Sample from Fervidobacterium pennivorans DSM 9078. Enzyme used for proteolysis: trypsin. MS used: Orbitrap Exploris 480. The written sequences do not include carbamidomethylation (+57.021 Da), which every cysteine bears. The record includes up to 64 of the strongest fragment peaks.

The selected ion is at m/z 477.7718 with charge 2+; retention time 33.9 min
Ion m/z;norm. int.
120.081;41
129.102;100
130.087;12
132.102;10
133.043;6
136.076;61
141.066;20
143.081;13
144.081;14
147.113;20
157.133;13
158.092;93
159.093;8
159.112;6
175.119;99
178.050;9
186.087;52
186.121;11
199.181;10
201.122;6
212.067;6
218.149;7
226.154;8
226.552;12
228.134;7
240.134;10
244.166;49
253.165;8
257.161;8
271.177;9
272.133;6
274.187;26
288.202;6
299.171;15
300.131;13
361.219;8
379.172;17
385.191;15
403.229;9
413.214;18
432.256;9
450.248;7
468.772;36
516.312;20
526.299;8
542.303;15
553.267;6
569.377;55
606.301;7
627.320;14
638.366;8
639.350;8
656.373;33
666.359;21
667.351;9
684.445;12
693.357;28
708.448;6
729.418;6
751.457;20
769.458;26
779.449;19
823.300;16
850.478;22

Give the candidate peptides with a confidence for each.
NALNANLPK
Conf.: very strong
Other candidates: none found

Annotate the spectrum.
129.102 y1-H2O; 130.087 y1-NH3; 147.113 y1; 158.092 a2; 159.093 a2 isotope; 186.087 b2; 226.154 y2-H2O; 244.166 y2; 271.177 a3; 299.171 b3; 300.131 int. NAN; 413.214 b4; 639.350 y6-NH3; 656.373 y6; 769.458 y7

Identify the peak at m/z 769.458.
m/z 769.458 is identified as y7, representing the last 7 residues (LNANLPK), charge 1+.

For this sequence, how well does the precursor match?
Expected m/z 477.7720; deviation -0.4 ppm.

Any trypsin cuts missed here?
None.